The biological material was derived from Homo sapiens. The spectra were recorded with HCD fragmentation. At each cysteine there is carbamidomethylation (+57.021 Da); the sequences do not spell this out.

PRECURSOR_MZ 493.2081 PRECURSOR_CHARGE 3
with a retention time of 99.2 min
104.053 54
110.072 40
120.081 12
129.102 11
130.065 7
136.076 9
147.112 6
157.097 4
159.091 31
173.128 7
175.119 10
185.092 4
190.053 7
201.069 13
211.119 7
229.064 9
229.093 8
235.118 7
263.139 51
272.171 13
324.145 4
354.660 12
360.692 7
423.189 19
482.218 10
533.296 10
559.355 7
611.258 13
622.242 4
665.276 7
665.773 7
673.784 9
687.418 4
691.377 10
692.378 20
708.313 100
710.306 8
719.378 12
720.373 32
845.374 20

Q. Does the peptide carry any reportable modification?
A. Nope.

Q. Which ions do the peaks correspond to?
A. 708.31 -> y5+, 104.05 -> M immonium, 110.07 -> H immonium, 159.09 -> W immonium, 845.37 -> y6+, 423.19 -> y6++, 611.26 -> y4+, 120.08 -> F immonium, 354.66 -> y5++, 175.12 -> y1+, 482.22 -> y3+, 673.78 -> y10++, 229.06 -> b2-NH3+, 229.09 -> int. NN, 665.77 -> y10-NH3++ isotope, 235.12 -> int. HP, 665.28 -> y10-NH3++, 324.15 -> int. WH

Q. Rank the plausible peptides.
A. MNNSWHPECFR (confidence 0.99)

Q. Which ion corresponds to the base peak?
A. m/z: 708.313 | Ion: y5+ | Description: the last 5 residues (PECFR), charge 1+

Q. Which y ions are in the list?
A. y1, y3, y4, y5, y6 and y10.